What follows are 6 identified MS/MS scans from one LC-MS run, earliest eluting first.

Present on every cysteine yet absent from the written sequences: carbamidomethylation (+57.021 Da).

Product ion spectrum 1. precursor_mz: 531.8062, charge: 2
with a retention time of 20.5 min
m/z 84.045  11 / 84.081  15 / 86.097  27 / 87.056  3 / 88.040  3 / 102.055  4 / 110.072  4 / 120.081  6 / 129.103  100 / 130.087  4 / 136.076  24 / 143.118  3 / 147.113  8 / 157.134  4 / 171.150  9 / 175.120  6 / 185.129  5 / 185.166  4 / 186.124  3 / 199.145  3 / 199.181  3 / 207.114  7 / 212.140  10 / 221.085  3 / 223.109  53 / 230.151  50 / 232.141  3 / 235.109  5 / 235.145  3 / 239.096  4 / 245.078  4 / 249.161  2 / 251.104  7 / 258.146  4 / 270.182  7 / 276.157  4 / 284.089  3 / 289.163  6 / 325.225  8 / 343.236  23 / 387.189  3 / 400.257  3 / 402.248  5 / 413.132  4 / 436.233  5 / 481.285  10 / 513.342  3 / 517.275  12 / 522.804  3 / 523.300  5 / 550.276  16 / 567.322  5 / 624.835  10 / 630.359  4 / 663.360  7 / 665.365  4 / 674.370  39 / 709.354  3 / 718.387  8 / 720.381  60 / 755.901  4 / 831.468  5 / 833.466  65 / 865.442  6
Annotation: y1 +R 175.120 | y2 +G 232.141 | y4 +GF 436.233 | y5 +N 550.276 | y6 +I 663.360 | y7 +G 720.381 | y8 +I 833.466 | y9++ +K 481.285 | b2 +TK 230.151 | b3 +I 343.236 | b4 +G 400.257 | b5 +I 513.342 | b2-H2O 212.140 | b3-H2O 325.225 | precursor-H2O++ 522.804 | precursor-NH3++ 523.300 | K-NH3 immonium 84.081 | L/I immonium 86.097 | N immonium 87.056 | F immonium 120.081
Ranking:
1. TKIGINGFGR (99%)
Measured neutral mass: 1061.598 Da | Order taken from the database: G7-F8

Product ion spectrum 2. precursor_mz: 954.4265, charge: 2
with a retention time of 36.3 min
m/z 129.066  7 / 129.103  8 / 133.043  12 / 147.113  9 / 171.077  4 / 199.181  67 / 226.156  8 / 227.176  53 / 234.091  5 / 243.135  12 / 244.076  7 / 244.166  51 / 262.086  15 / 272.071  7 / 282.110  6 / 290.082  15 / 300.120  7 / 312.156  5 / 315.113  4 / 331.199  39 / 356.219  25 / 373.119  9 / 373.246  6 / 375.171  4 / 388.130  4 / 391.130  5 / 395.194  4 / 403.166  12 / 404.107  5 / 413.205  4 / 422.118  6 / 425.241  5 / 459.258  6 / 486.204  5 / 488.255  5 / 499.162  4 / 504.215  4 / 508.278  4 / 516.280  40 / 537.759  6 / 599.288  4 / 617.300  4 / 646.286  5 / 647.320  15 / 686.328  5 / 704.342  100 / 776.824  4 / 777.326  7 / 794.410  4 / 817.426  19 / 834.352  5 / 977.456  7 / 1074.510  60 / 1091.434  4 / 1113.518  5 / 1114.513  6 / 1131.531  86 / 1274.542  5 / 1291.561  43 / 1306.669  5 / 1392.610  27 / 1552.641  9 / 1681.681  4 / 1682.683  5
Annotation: y1 +K 147.113 | y2 +P 244.166 | y3 +S 331.199 | y4 +Q 459.258 | y5 +G 516.280 | y6 +M 647.320 | y7 +G 704.342 | y8 +I 817.426 | y9 +C 977.456 | y10 +P 1074.510 | y10++ 537.759 | y11 +G 1131.531 | y12 +C 1291.561 | y12++ 646.286 | y13 +T 1392.610 | y14 +C 1552.641 | y14++ 776.824 | y15 +E 1681.681 | b2 +IL 227.176 | b3 +E 356.219 | b5 +CT 617.300 | b6 +C 777.326 | b7 +G 834.352 | b9 +PC 1091.434 | y1-H2O 129.103 | y2-H2O 226.156 | y7-H2O 686.328 | y11-H2O 1113.518 | y11-NH3 1114.513 | y12-NH3 1274.542 | b5-H2O 599.288 | a2 199.181 | int. CT-CO 234.091 | int. LE 243.135 | int. CT-H2O 244.076 | int. CT 262.086 | int. EC-H2O 272.071 | int. EC 290.082 | int. CGP 315.113 | int. ECT-H2O 373.119 | int. ECT 391.130 | int. LEC 403.166 | int. CTC-H2O 404.107 | int. CTC 422.118 | int. LECT 504.215 | C(cam) immonium 133.043 | y15 isotope 1682.683
Ranking:
1. ILECTCGPCIGMGQSPK (99%)
Measured neutral mass: 1906.838 Da | Order taken from the database: none

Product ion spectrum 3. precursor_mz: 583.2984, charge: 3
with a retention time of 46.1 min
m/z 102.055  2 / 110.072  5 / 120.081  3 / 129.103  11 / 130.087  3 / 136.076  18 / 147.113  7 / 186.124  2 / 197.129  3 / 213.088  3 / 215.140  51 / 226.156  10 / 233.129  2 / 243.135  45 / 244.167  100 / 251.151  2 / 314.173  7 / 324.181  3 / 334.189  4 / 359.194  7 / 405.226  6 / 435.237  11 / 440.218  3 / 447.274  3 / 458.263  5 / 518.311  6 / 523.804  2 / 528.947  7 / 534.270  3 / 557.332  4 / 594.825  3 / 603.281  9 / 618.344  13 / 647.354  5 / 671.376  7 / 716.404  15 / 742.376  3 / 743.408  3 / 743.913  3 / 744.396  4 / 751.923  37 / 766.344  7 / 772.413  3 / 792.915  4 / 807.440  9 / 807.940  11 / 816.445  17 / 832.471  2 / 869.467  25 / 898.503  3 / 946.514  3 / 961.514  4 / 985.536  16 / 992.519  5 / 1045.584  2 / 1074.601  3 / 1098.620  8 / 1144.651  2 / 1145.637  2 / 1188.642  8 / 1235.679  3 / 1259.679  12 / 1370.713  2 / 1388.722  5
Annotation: y1 +K 147.113 | y6 772.413 | y7 +P 869.467 | y7++ 435.237 | y12++ 744.396 | y13++ +P 792.915 | y13+++ 528.947 | b5 603.281 | b6 +Y 766.344 | y1-H2O 129.103 | y1-NH3 130.087 | a2 233.129 | E immonium 102.055 | Y immonium 136.076
Ranking:
1. YPDVQYLPGERPWK (95%)
Measured neutral mass: 1746.873 Da | Order taken from the database: D3-Q5, G9-W13
Likely also present: IEAPVHISNLNVVDPK [z=3] - b2 243.135 | y2 244.167 | b3 314.173 | y3 359.194 | y4 458.263 | y5 557.332 | b6 647.354 | y6 671.376 | y8 898.503 | b9 961.514 | y9 985.536 | b10 1074.601 | y10 1098.620 | b11 1188.642 | y11 1235.679

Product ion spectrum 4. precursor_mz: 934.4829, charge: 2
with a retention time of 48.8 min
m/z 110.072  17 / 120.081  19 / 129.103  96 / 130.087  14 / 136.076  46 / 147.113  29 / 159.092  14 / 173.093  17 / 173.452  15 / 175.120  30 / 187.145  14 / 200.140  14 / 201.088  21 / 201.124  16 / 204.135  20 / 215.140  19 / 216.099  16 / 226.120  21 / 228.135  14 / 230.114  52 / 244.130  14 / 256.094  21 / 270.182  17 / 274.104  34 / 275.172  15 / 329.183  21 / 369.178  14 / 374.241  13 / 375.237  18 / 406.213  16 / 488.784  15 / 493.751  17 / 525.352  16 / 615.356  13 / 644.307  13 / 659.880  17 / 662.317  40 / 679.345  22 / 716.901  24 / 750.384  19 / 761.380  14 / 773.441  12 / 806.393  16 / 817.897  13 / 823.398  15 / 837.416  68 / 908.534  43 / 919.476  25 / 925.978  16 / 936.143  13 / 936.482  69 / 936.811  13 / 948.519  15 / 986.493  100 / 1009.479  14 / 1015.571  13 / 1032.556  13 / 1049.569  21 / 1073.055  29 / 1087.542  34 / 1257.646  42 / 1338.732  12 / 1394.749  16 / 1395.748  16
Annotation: y1 +K 147.113 | y4 +HLK 525.352 | y12 1394.749 | b3 +DGT 274.104 | y1-H2O 129.103 | y1-NH3 130.087 | b3-H2O 256.094 | b4-H2O 369.178 | b9-H2O 837.416 | precursor-NH3++ 925.978 | H immonium 110.072 | y12 isotope 1395.748
Ranking:
1. DGTLSGPNLEMLDHLKK (90%)
Measured neutral mass: 1866.951 Da | Order taken from the database: D1-T3, L4-S5, G6-D13, H14-K16

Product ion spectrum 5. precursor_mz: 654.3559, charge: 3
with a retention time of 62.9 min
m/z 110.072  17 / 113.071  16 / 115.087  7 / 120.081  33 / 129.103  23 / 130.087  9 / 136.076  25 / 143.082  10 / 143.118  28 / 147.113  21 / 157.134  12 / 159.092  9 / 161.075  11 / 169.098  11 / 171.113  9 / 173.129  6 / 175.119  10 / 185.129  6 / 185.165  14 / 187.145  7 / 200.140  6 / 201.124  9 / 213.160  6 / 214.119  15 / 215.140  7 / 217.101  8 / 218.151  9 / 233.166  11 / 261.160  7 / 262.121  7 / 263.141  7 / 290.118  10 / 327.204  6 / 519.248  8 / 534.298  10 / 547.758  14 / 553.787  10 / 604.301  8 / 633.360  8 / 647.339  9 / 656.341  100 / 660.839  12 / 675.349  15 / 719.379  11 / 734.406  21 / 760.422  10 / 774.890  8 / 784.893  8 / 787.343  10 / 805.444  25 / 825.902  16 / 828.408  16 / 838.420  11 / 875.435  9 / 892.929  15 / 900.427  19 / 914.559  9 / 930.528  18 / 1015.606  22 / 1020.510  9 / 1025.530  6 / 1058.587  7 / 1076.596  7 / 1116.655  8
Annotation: y1 +K 147.113 | y2 +A 218.151 | y6 633.360 | y7 +T 734.406 | y8 +A 805.444 | y11 +GTL 1076.596 | b2 +AA 143.082 | b3 +A 214.119 | b4 +L 327.204 | y1-H2O 129.103 | y1-NH3 130.087 | y2-H2O 200.140 | y2-NH3 201.124 | y11-H2O 1058.587 | b11-H2O 1025.530 | a2 115.087
Ranking:
1. AAALTESQLGTLATSLQSAK (90%)
Measured neutral mass: 1960.046 Da | Order taken from the database: T5-L9, G10-L12, S15-S18

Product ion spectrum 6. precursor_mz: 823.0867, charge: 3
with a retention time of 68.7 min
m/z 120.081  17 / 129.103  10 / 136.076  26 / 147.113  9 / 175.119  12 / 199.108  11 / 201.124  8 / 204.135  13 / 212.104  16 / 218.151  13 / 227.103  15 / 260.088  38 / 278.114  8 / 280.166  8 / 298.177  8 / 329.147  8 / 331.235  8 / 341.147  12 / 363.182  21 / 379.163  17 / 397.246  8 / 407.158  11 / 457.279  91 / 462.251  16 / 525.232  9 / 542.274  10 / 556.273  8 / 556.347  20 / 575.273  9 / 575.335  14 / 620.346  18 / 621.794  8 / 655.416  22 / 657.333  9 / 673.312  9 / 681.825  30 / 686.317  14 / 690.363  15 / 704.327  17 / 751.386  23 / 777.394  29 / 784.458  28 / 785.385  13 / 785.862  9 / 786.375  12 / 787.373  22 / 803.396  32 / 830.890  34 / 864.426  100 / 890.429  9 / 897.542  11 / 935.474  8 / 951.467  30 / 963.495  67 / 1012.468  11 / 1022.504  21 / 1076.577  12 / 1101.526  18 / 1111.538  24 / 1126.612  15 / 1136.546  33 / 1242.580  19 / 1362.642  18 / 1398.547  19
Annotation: y1 +K 147.113 | y2 +G 204.135 | y5 +PGV 457.279 | y6 +V 556.347 | y7 +V 655.416 | y8 +E 784.458 | y9 +L 897.542 | y11 +ND 1126.612 | b2 +YN 278.114 | b8 1012.468 | b9 +V 1111.538 | b9++ 556.273 | b10 +M 1242.580 | b10++ 621.794 | b13++ +VND 785.862 | y1-H2O 129.103 | int. VND 329.147 | int. HPNI 462.251 | Y immonium 136.076
Ranking:
1. YNLCHPNIVMVNDLEVVPGVGK (99%)
Measured neutral mass: 2466.238 Da | Order taken from the database: Y1-N2, L3-I8, N12-D13, P18-V20
Likely also present: SGDFPTVVSPNPENAEAMSMAIAK [z=3] - y2 218.151 | b3 260.088 | y3 331.235 | b4 407.158 | y6 620.346 | b7 704.327 | y7 751.386 | b8 803.396 | b9 890.429 | y9 951.467 | y10 1022.504 | b11 1101.526 | y11 1136.546 | y13 1362.642

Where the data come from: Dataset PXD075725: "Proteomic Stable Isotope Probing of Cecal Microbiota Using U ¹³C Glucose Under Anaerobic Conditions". Sample details: organism: mouse cecal microbiota; treatment: 100% U-13C glucose labelling; medium: deoxygenated M9 medium with 0.3 g/L sodium thioglycolate; setting: anaerobic incubation. enzyme=trypsin. The peptide ions were fragmented by HCD; the mass spectrometer was Orbitrap Fusion Lumos.